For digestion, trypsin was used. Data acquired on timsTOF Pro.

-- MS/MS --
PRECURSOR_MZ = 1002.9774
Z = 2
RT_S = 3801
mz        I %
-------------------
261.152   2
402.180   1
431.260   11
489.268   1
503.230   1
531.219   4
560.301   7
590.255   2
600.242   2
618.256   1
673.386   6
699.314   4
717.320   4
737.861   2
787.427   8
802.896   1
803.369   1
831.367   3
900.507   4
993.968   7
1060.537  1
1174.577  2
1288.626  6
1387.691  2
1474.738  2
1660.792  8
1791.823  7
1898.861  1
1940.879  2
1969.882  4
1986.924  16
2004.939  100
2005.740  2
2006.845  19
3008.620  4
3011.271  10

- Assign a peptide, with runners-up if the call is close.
  GGVMGESVNNC(+57.02)LNLEGINK
Reliability: secure
Alternative assignments: -

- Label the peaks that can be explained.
  y2 261.15, b5 402.18, y4 431.26, b6 531.22, y5 560.30, a7 590.26, b7-H2O 600.24, b7 618.26, y6 673.39, b8-H2O 699.31, b8 717.32, y13++ 737.86, y7 787.43, a9 803.37, b9 831.37, y8 900.51, precursor-H2O++ 993.97, y9 1060.54, y10 1174.58, y11 1288.63, y12 1387.69, y13 1474.74, y15 1660.79, y16 1791.82, precursor 2004.94